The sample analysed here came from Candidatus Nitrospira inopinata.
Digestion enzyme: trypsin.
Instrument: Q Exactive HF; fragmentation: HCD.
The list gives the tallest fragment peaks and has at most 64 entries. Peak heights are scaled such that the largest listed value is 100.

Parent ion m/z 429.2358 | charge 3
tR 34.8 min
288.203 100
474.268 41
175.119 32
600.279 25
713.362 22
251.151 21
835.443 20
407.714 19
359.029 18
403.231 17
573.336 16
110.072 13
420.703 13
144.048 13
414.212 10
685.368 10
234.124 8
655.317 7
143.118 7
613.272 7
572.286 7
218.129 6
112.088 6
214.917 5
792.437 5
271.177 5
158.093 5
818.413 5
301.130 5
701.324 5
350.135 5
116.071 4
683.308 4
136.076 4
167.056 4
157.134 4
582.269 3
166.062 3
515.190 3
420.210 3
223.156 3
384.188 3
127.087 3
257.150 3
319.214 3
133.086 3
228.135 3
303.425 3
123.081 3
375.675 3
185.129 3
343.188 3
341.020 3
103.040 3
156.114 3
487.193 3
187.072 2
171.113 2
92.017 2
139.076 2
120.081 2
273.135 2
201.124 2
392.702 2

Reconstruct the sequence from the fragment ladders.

The 3+ precursor ion, m/z 429.2358, has neutral mass 1284.686 Da.

We read the y series from the C-terminus, starting from water plus a proton (19.018):
y1 175.119: +156.101 = R
y2 288.203: +113.084 = L/I
y3 403.231: +115.028 = D
y4 474.268: +71.037 = A
y5 573.336: +99.068 = V
What remains between the final y ion and the whole peptide (MH+)? 712.36 = a gap, not read here

Stepping through the b ions from the N-terminus, beginning from a proton (1.007):
b2 251.151: +250.144 = a gap that could be H + L/I
b3 414.212: +163.061 = Y
b 600.279: +186.067 = a gap that could be W, or A + D, or E + G
b 713.362: +113.083 = L/I

These singly charged ions give only part of the sequence: [250.144]Y[186.067]LVADLR. Any L could be I.

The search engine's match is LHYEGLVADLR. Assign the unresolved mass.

Gap 250.144 -> LH (250.143)
Gap 186.067 -> EG (186.064)
The whole peptide comes to 1284.683 Da, against 1284.686 measured.

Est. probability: 0.99
Matched peaks: 288.203 [y2], 474.268 [y4], 175.119 [y1], 600.279 [b5], 713.362 [b6], 251.151 [b2], 403.231 [y3], 573.336 [y5], 110.072 [immonium H], 414.212 [b3], 685.368 [a6], 143.118 [internal-GL-CO], 572.286 [a5], 112.088 [immonium R-NH3], 271.177 [y2-NH3], 158.093 [y1-NH3], 301.130 [internal-HY], 350.135 [internal-YEG], 136.076 [immonium Y], 582.269 [b5-H2O], 223.156 [a2], 487.193 [internal-HYEG], 187.072 [internal-EG], 171.113 [internal-GL], 273.135 [internal-HY-CO]